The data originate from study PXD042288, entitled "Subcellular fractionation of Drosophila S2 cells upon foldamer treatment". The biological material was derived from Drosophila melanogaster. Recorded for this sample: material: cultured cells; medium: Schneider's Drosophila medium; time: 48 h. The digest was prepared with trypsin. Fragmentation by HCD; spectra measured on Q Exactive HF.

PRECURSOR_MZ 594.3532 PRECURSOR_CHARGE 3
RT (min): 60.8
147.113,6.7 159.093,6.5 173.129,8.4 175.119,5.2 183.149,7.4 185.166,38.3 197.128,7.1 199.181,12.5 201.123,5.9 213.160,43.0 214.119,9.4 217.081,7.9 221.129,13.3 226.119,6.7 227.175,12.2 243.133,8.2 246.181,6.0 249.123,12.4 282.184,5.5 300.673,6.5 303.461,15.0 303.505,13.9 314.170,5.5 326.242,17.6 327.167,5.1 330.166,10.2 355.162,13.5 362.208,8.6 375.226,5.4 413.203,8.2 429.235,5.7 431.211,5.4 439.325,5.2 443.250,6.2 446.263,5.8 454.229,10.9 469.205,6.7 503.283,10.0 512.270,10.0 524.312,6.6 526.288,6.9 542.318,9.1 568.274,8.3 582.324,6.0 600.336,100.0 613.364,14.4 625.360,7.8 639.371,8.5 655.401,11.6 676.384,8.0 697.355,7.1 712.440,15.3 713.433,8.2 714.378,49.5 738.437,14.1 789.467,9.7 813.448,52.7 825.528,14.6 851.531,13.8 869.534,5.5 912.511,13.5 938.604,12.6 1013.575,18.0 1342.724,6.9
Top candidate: VLIISELTVVNPGAEVK (almost certain)
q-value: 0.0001; Species: Drosophila melanogaster; Measured neutral mass: 1780.038 Da; Stretches of unproven order: V1-L2, S5-E6
Explained peaks: 147.113: y1; 246.181: y2; 375.226: y3; 446.263: y4; 503.283: y5; 600.336: y6; 300.673: y6 2+; 714.378: y7; 813.448: y8; 912.511: y9; 1013.575: y10; 1342.724: y13; 213.160: b2; 326.242: b3; 439.325: b4; 655.401: b6; 869.534: b8; 429.235: y4-NH3; 582.324: y6-H2O; 697.355: y7-NH3; 851.531: b8-H2O; 185.166: a2; 173.129: int(IS-CO); 199.181: int(LI-CO); 201.123: int(IS); 214.119: int(VN); 217.081: int(SE); 226.119: int(PGA); 227.175: int(LI); 243.133: int(EL); 330.166: int(ISE); 355.162: int(PGAE); 431.211: int(SELT); 443.250: int(IISE); 454.229: int(PGAEV)
Probably co-isolated: TFLIVPELVR, 2+, precursor 593.86. Ions: 175.119: y1; 249.123: b2; 362.208: b3; 613.364: y5; 712.440: y6; 938.604: y8